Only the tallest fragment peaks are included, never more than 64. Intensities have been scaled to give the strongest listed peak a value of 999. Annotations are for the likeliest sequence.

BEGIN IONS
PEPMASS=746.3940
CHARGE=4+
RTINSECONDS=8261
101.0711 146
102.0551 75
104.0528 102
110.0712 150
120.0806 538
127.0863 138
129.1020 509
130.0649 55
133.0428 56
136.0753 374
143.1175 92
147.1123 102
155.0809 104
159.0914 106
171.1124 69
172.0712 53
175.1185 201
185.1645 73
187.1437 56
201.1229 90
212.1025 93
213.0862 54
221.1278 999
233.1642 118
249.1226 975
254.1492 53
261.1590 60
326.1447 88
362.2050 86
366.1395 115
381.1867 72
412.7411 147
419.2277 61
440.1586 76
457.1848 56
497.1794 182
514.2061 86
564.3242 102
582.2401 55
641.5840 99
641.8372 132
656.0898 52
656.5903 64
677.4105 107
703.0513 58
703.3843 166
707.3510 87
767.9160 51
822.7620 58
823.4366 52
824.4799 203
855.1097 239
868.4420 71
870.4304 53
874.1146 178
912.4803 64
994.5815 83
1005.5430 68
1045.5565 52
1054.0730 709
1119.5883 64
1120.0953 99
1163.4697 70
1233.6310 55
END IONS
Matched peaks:
m/z 101.07: Q immonium
m/z 102.06: E immonium
m/z 104.05: M immonium
m/z 120.08: F immonium
m/z 127.09: int GP-CO
m/z 136.08: Y immonium
m/z 143.12: int IG-CO
m/z 155.08: int GP
m/z 171.11: int IG
m/z 172.07: int GN
m/z 175.12: y(1)
m/z 212.10: int GPG
m/z 221.13: a(2)
m/z 233.16: int FI-CO
m/z 249.12: b(2)
m/z 261.16: int FI
m/z 326.14: int PGGN
m/z 362.21: b(3)
m/z 412.74: y(6)(2+)
m/z 419.23: b(4)
m/z 457.18: int PGGNM
m/z 564.32: y(4)
m/z 677.41: y(5)
m/z 703.05: y(18)(3+)
m/z 703.38: y(12)-H2O(2+)
m/z 822.76: y(22)(3+)
m/z 824.48: y(6)
m/z 855.11: y(23)(3+)
m/z 874.11: y(24)(3+)
m/z 994.58: y(8)
m/z 1005.54: y(17)(2+)
m/z 1045.56: y(18)-NH3(2+)
m/z 1054.07: y(18)(2+)
m/z 1119.59: y(19)(2+)
m/z 1120.10: y(19)(2+) M+1
m/z 1233.63: y(22)(2+)
Suggested sequence: TFIGPGGNMPGYLRPETAQGIFLNFKR as its M+1 isotope
Confidence: 0.90
Mods: none
Monoisotopic mass: 2980.5382 Da
Observed mass: 2981.547 Da (M+1 peak)
Order not shown by the fragments: T1-F2, G6-N8, G11-Q19, G20-I21, N24-K26

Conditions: The sample was sourced from Homo sapiens. The peptides come from proteins digested with trypsin. For these spectra the fragmentation method was HCD.